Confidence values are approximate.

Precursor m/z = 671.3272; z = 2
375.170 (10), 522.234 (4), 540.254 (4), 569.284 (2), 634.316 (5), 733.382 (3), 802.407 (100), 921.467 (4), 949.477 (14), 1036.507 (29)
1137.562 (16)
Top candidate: TGFSFPASIGDSR (prob. 0.90)
PTMs: none
Chemical formula: C59H88N16O20
Calculated monoisotopic mass: 1340.6361 Da
Matched intensity: 85%
Bond coverage: 4 of 12
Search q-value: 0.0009
Protein match: Fatty-acid-binding protein 1 (FAP1, Q9M1X2)
Location: 83-95
Taxon: Arabidopsis thaliana
Precursor neutral mass: 1340.640 Da
Explained peaks:
| m/z | ion |
|---|---|
| 375.170 | b4-H2O |
| 522.234 | b5-H2O |
| 634.316 | y6 |
| 802.407 | y8 |
| 949.477 | y9 |
| 1036.507 | y10 |

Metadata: Sample organism: Arabidopsis thaliana. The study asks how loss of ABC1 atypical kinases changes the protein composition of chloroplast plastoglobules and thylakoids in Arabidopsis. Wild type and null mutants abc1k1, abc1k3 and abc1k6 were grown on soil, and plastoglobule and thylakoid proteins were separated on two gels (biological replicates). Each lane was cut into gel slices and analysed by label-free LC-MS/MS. Thylakoids pelleted from leaf homogenate; plastoglobules released by sonication and floated on sucrose, lyophilized; SDS-PAGE, lanes cut into 7 or 9 slices, in-gel trypsin digestion; label-free nano-LC-MS/MS on Q Exactive. Sample details: strain: Col-0; time: 2.5 weeks growth; medium: soil, 16 hour photoperiod. Proteolysis was carried out with trypsin. Spectra were acquired on Q Exactive.